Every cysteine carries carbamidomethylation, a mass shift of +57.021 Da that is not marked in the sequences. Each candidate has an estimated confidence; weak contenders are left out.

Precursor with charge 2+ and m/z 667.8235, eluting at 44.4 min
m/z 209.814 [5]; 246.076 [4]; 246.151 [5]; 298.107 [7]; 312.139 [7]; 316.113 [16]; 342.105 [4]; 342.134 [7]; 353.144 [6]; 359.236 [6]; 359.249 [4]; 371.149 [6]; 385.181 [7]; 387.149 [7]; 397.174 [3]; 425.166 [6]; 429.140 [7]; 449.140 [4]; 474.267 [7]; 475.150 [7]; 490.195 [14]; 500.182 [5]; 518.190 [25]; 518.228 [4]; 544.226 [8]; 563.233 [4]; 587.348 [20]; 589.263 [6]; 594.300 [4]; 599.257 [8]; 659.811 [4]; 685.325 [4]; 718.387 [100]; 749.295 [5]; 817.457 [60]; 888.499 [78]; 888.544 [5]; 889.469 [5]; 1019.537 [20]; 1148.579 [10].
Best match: ADEMAVMIDIAR (prob. 0.99)
Monoisotopic mass: 1333.6370 Da; Error: -3.4 ppm; Protein match: Imidazolonepropionase related amidohydrolase (CCNA_02050, A0A0H3C824); Position in protein: 304-315
Ion assignments: 298.11 [b3-H2O] | 316.11 [b3] | 359.24 [y3] | 429.14 [b4-H2O] | 474.27 [y4] | 490.20 [a5] | 500.18 [b5-H2O] | 518.19 [b5] | 587.35 [y5] | 718.39 [y6] | 817.46 [y7] | 888.50 [y8] | 1019.54 [y9] | 1148.58 [y10]

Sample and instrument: In terms of species, the sample is from Caulobacter vibrioides NA1000. Experimental condition: strain: NA1000; medium: PYE. Proteins were digested with trypsin. Instrument of acquisition: timsTOF Pro.